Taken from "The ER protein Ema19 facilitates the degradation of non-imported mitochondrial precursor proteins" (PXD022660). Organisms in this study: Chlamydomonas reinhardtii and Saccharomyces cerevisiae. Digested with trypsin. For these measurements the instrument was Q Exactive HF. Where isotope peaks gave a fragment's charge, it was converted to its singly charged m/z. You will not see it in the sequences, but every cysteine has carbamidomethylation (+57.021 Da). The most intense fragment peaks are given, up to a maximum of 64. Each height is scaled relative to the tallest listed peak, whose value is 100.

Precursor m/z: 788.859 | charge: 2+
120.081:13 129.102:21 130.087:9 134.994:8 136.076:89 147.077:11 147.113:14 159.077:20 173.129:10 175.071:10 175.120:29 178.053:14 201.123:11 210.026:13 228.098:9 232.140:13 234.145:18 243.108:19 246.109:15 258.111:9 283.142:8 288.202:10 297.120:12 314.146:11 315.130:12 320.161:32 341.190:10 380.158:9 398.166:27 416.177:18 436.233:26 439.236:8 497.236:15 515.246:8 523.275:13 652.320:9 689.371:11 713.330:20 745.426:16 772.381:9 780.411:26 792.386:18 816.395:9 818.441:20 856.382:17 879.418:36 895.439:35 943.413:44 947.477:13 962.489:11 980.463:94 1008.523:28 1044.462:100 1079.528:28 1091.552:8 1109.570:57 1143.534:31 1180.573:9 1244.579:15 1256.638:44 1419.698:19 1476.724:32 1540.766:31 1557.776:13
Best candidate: TGSSTVTSCM[Oxidation]LGGFR
Probability correct: 0.99
Modifications: oxidation on M10; Molecular formula: C63H105N19O24S2; Calculated monoisotopic mass: 1575.7021 Da; Backbone bonds with an ion: 9 of 14; Source protein: GTP cyclohydrolase 1 (FOL2, P51601); Protein positions: 212-226; Protein's organism: Saccharomyces cerevisiae; Order not shown by the fragments: T1-G2, C9-L11, G12-F14
Matched peaks:
  175.120 y1
  436.233 y4
  856.382 y7
  943.413 y8
  1044.462 y9
  1143.534 y10
  1244.579 y11
  159.077 b2
  246.109 b3
  792.386 y7-CH4SO
  879.418 y8-CH4SO
  980.463 y9-CH4SO
  1079.528 y10-CH4SO
  1180.573 y11-CH4SO
  228.098 b3-H2O
  315.130 b4-H2O
  416.177 b5-H2O
  515.246 b6-H2O
  120.081 imm F